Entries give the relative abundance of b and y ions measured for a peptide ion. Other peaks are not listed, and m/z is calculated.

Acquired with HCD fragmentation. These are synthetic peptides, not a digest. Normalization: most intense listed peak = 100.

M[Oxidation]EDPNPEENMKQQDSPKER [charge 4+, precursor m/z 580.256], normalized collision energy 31
175.119 13 y1
265.158 9 y4^2
277.085 25 b2
304.162 3 y2
308.674 26 y5^2
392.112 38 b3
454.226 5 y11^3
494.246 7 y8^2
497.240 3 y12^3
529.309 15 y4
558.294 18 y9^2
572.605 88 y14^3
603.208 22 b5
610.620 12 y15^3
616.341 22 y5
623.814 12 y10^2
642.971 48 y16^3
680.836 20 y11^2
681.313 23 y17^3
731.368 8 y6
745.357 41 y12^2
809.878 18 y13^2
829.303 3 b7
858.404 100 y14^2
915.426 19 y15^2
963.952 3 y16^2
987.485 12 y8
1115.580 3 y9

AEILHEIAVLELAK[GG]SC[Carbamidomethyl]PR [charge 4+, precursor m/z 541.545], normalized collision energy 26
175.119 3 y1
201.087 42 b2
272.172 12 y2
314.171 5 b3
347.182 3 b6^2
381.190 12 y5^2
396.545 3 y9^3
403.724 4 b7^2
416.708 17 y6^2
427.255 5 b4
429.568 2 y10^3
432.202 12 y3
439.243 6 b8^2
473.250 22 y7^2
488.777 4 b9^2
519.234 42 y4
537.772 13 y8^2
545.319 5 b10^2
564.314 5 b5
579.642 17 y14^3
594.314 26 y9^2
609.840 4 b11^2
617.337 32 y15^3
643.848 12 y10^2
655.031 100 y16^3
666.382 4 b12^2
679.366 15 y11^2
693.357 8 b6
698.045 22 y17^3
761.372 24 y5
800.430 6 y13^2
806.441 9 b7
832.409 23 y6
868.959 9 y14^2
877.478 19 b8
945.493 12 y7
946.501 4 b16^2
976.546 15 b9
1074.536 6 y8
1218.673 2 b11

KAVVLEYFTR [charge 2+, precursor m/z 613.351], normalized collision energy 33
175.119 15 y1
200.139 24 b2
276.167 5 y2
299.208 38 b3
398.276 28 b4
423.235 9 y3
511.360 11 b5
586.298 37 y4
640.403 5 b6
715.341 51 y5
803.466 2 b7
828.425 100 y6
927.493 92 y7
950.535 1 b8
1026.562 83 y8
1097.599 72 y9

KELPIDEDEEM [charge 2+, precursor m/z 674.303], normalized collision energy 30
150.058 100 y1
258.145 12 b2
279.101 13 y2
371.229 98 b3
408.144 5 y3
468.282 7 b4
523.170 3 y4
581.366 40 b5
696.393 25 b6
825.435 20 b7
940.462 37 b8
977.377 25 y8
1069.505 57 b9
1198.547 45 b10

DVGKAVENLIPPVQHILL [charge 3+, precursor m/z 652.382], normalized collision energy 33
132.102 8 y1
215.103 11 b2
245.186 14 y2
400.219 2 b4
407.209 10 b8^2
410.258 3 y7^2
458.784 48 y8^2
463.751 5 b9^2
471.256 4 b5
495.329 5 y4
570.325 7 b6
623.388 2 y5
699.367 9 b7
813.410 36 b8
819.509 8 y7
916.561 100 y8
926.494 38 b9
1039.578 6 b10

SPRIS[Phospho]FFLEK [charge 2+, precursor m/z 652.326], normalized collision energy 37
147.113 100 y1
185.092 5 b2
276.155 63 y2
341.193 27 b3
389.239 32 y3
454.277 15 b4
536.308 10 y4
768.344 5 b6
915.412 40 b7
1028.496 7 b8
1157.539 4 b9

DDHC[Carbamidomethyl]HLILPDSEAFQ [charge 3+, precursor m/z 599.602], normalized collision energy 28
147.076 100 y1
294.145 40 y2
365.182 2 y3
368.120 1 b3
389.650 5 b6^2
446.193 10 b7^2
502.735 9 b8^2
528.151 2 b4
551.261 3 b9^2
608.774 10 b10^2
652.290 12 b11^2
665.210 5 b5
696.284 1 y6
716.812 53 b12^2
752.330 49 b13^2
778.294 12 b6
793.336 2 y7
825.865 4 b14^2
891.378 32 b7
1004.462 55 b8
1216.542 2 b10

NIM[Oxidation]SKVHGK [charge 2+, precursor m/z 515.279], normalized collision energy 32
147.113 100 y1
204.134 52 y2
228.134 40 b2
341.193 40 y3
375.170 13 b3
401.716 47 y7^2
440.262 21 y4
458.258 27 y8^2
655.389 60 y6
802.424 98 y7
826.424 20 b7